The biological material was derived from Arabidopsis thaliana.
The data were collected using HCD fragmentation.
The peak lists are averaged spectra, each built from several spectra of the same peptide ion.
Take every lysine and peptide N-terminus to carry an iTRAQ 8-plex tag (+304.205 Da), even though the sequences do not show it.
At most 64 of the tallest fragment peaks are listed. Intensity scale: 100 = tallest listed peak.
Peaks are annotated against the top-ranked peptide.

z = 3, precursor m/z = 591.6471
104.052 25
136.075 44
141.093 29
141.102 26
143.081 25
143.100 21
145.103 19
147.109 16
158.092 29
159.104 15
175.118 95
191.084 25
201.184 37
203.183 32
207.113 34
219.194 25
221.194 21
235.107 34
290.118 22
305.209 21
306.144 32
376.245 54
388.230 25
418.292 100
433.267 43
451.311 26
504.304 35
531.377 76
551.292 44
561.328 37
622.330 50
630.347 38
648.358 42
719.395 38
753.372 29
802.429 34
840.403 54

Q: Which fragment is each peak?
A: M immonium at 104.052, Y immonium at 136.075, AA internal at 143.081, y_1-NH3+ at 158.092, y_3++ at 159.104, y_1+ at 175.118, AY-CO internal at 207.113, AY internal at 235.107, SMA internal at 290.118, intact tag at 305.209, AYA internal at 306.144, b_1+ at 376.245, y_4+ at 388.230, b_2+ at 433.267, b_3+ at 504.304, y_5+ at 551.292, b_4+ at 561.328, y_6+ at 622.330, b_5-H2O+ at 630.347, b_5+ at 648.358, b_6+ at 719.395, y_7+ at 753.372, b_7-H2O+ at 802.429, y_8+ at 840.403

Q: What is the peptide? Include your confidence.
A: AGAGSATLSMAYAAAR - 0.99